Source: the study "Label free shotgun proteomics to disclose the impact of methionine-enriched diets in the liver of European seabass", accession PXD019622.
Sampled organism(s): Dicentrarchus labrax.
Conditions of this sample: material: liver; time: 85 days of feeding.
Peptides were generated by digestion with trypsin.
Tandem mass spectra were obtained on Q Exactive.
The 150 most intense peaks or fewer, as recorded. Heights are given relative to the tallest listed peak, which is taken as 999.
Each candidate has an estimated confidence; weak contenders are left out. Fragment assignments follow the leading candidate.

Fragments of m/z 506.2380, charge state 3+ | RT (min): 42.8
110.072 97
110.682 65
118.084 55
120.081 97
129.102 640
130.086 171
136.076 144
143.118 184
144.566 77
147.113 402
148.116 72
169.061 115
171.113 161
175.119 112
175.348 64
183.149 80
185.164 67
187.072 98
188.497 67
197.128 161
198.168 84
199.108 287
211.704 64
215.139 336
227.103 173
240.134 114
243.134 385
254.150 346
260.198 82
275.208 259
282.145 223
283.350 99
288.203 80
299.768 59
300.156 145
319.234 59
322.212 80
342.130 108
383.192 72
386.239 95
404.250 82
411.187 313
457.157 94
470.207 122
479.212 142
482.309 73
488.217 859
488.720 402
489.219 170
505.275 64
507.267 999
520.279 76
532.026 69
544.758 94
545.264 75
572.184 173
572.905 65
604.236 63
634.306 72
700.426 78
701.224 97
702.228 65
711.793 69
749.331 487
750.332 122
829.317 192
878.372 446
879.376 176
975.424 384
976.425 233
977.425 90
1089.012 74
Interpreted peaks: 147.113: y1 +K; 275.208: y2 +K; 404.250: y3 +E; 634.306: y5 +DD; 749.331: y6 +D; 878.372: y7 +E; 975.424: y8 +P; 488.217: y8²⁺; 544.758: y9²⁺ +L; 187.072: b2 +EG; 300.156: b3 +L; 129.102: y1-H2O; 130.086: y1-NH3; 386.239: y3-H2O; 479.212: y8-H2O²⁺; 169.061: b2-H2O; 282.145: b3-H2O; 411.187: b4-H2O; 143.118: internal GL-CO; 171.113: internal GL; 199.108: internal PE-CO; 215.139: internal LE-CO; 227.103: internal PE; 243.134: internal LE; 342.130: internal PED; 457.157: internal PEDD; 572.184: internal PEDDD; 701.224: internal PEDDDE; 148.116: y1 iso1; 488.720: y8²⁺ iso1; 489.219: y8²⁺ iso2; 545.264: y9²⁺ iso1; 702.228: internal PEDDDE iso1; 750.332: y6 iso1; 879.376: y7 iso1; 976.425: y8 iso1; 977.425: y8 iso2
First choice: EGLELPEDDDEKK, 99%
PTMs: none; Elemental formula: C63H101N15O28; Mass error: -1.2 ppm; Protein: Heat shock protein 90, alpha (cytosolic), class A member 1, tandem duplicate 2 (hsp90aa1.2, A0A8C4DEJ3); Location: 548-560